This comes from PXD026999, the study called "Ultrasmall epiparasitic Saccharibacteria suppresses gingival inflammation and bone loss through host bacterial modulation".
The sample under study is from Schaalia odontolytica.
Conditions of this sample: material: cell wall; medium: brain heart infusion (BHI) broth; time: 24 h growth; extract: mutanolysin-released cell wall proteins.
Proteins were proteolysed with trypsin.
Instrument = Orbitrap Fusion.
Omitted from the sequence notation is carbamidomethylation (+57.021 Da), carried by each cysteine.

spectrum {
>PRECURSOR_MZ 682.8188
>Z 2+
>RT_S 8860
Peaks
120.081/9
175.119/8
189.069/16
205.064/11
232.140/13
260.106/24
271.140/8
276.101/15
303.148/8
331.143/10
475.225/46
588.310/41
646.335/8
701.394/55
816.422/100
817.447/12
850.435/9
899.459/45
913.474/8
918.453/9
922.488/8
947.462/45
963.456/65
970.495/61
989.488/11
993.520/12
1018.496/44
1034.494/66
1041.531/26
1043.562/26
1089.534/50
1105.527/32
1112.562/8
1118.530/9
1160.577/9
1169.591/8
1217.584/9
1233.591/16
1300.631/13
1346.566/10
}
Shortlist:
- MGAAAM(ox)DLINEGR 95%
Theoretical neutral mass: 1363.6224 Da | Protein match: Phosphoenolpyruvate carboxykinase [GTP] (pckG, A0A0V8RYG4) | Neutral mass: 1363.623 Da
Assignments: y1+ (175.119), b2+ (189.069), y2+ (232.140), b3+ (260.106), internal-GAAA (271.140), a4+ (303.148), b4+ (331.143), y4+ (475.225), y5+ (588.310), y6+ (701.394), y7+ (816.422), y8-CH4SO+ (899.459), y8+ (963.456), y9-CH4SO+ (970.495), y9+ (1034.494), y10-CH4SO+ (1041.531), y10+ (1105.527), y11-CH4SO+ (1112.562), y12-CH4SO+ (1169.591), y12+ (1233.591)